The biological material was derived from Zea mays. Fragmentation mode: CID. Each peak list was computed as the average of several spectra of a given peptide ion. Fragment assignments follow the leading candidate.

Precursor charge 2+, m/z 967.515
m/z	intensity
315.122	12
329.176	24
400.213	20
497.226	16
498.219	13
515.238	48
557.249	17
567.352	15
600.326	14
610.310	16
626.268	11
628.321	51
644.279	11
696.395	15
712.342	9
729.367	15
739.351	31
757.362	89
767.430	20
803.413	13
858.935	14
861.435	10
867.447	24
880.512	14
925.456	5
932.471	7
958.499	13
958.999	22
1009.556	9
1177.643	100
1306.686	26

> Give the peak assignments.
  567.352 y5
  696.395 y6 +E
  767.430 y7 +A
  880.512 y8 +I
  1009.556 y9 +E
  1177.643 y11 +PA
  1306.686 y12 +E
  803.413 y15^2 +ADL
  867.447 y16^2 +Q
  329.176 b3 +SLQ
  400.213 b4 +A
  515.238 b5 +D
  628.321 b6 +L
  757.362 b7 +E
  925.456 b9 +PA
  858.935 y16-17^2
  497.226 b5-18
  498.219 b5-17
  610.310 b6-18
  739.351 b7-18
  600.326 a6
  729.367 a7
  958.499 precursor-18^2
  958.999 precursor-17^2
  315.122 int(QAD)

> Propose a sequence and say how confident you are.
SLQADLEPAEIAEHLAVK (high)

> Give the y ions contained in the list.
y5, y6, y7, y8, y9, y11, y12, y15 and y16.

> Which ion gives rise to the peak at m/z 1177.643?
m/z 1177.643, ion y11, the last 11 residues (PAEIAEHLAVK), charge 1+.

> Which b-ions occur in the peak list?
b3, b4, b5, b6, b7 and b9.